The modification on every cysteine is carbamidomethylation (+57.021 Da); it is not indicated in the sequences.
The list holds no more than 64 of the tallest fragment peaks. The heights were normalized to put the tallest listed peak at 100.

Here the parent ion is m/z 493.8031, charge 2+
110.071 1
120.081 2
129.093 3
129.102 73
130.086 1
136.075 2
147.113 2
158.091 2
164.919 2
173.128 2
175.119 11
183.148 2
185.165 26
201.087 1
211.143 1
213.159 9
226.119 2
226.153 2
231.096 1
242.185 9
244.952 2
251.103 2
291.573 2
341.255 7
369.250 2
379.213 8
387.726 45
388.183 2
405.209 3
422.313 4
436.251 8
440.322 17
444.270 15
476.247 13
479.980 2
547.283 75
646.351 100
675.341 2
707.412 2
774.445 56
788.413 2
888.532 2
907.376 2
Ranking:
1. VLKVAATER (99%)
Modifications: none | Precursor error: -0.4 ppm | Bonds covered: 7 of 8 | From protein: Inactive peptidyl-prolyl cis-trans isomerase FKBP6 (FKBP6, O75344) | Protein's organism: Homo sapiens
Peak labels:
110.071 1 unassigned
120.081 2 unassigned
129.093 3 unassigned
129.102 73 unassigned
130.086 1 unassigned
136.075 2 unassigned
147.113 2 unassigned
158.091 2 y1-NH3+
164.919 2 unassigned
173.128 2 unassigned
175.119 11 y1+
183.148 2 unassigned
185.165 26 a2+
201.087 1 unassigned
211.143 1 unassigned
213.159 9 b2+
226.119 2 unassigned
226.153 2 unassigned
231.096 1 TE internal
242.185 9 LK internal
244.952 2 unassigned
251.103 2 unassigned
291.573 2 unassigned
341.255 7 b3+
369.250 2 unassigned
379.213 8 y7-NH3++
387.726 45 y7++
388.183 2 y3-NH3+
405.209 3 y3+
422.313 4 b4-H2O+
436.251 8 unassigned
440.322 17 b4+
444.270 15 y8++
476.247 13 y4+
479.980 2 unassigned
547.283 75 y5+
646.351 100 y6+
675.341 2 unassigned
707.412 2 unassigned
774.445 56 y7+
788.413 2 unassigned
888.532 2 unassigned
907.376 2 unassigned

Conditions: Sample origin: Homo sapiens. Digestion protease: trypsin. Fragmentation | HCD.